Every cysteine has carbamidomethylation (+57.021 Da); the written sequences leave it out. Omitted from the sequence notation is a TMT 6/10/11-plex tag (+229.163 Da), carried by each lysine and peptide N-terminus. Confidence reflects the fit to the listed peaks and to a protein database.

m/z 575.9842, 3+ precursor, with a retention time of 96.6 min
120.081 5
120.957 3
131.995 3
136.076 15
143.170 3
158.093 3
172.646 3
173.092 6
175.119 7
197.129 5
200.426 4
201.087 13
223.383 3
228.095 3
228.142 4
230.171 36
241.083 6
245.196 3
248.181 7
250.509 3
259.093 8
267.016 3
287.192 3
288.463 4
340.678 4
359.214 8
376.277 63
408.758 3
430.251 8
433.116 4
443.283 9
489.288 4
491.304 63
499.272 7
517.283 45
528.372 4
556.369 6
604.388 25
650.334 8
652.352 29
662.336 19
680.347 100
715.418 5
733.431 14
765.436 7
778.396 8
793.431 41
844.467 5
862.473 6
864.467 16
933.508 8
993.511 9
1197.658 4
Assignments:
y1 +K 376.28
y2 +D 491.30
y3 +L 604.39
y4 +E 733.43
y5 +E 862.47
y6 +A 933.51
b1 +E 359.21
b2 +A 430.25
b3 +S 517.28
b4 +Y 680.35
b5 +I 793.43
b6 +A 864.47
b7 +E 993.51
y4-H2O 715.42
y5-H2O 844.47
b3-H2O 499.27
b4-H2O 662.34
a3 489.29
a4 652.35
a5 765.44
int(AE-CO) 173.09
int(AE) 201.09
int(EE-H2O) 241.08
int(EE) 259.09
imm. Y 136.08
whole tag 230.17
Call: EASYIAEELDK (prob. 99%)
PTMs: only the fixed ones | Formula: C71[13C]8H126N14[15N]2O26 | Theoretical neutral mass: 1724.9238 Da | Error: +4.0 ppm | Intensity explained: 82% | Cleavages seen: 10 of 10 | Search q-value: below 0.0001 | Source protein: Kinesin family member 13B (Kif13b, A0A286YCV9) | Position in protein: 699-709 | Taxon: Mus musculus | Neutral mass: 1724.931 Da | Residues the ladder does not order: none

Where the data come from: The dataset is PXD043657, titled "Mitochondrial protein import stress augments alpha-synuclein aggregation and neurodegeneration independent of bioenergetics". Species sampled: Mus musculus. The sample: material: spinal cord, Triton X-100 insoluble fraction; extract: 0.5% Triton X-100 insoluble fraction. The protease here was trypsin. Instrument for these spectra: Orbitrap Fusion Lumos.